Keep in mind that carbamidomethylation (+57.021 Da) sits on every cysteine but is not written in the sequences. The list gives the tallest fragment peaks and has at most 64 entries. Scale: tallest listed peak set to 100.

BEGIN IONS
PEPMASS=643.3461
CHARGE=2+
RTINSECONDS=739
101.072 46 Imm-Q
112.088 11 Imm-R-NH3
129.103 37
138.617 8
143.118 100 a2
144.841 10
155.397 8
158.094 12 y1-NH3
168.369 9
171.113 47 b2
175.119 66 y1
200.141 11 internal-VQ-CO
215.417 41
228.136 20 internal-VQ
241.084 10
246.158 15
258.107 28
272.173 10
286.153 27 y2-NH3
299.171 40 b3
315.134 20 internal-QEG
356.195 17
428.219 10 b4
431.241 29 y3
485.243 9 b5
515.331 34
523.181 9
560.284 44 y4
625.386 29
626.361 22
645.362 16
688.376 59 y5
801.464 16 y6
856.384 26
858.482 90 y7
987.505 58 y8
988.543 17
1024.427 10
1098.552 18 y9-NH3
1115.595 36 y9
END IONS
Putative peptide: AVQEGIKEQQR - firm
Monoisotopic mass: 1284.6786 Da
Precursor error: -0.8 ppm
Intensity explained: 68%
Cleavages seen: 8 of 10
Organism: Mycobacterium tuberculosis
Stretches of unproven order: A1-V2

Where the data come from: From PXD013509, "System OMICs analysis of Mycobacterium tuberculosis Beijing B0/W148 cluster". The sample was prepared from Mycobacterium tuberculosis. Sample conditions: material: cells; medium: Middlebrook 7H9 with OADC; extract: whole-cell lysate, in-gel trypsin digest. Protein cleavage by trypsin. The peptides were measured on Q Exactive.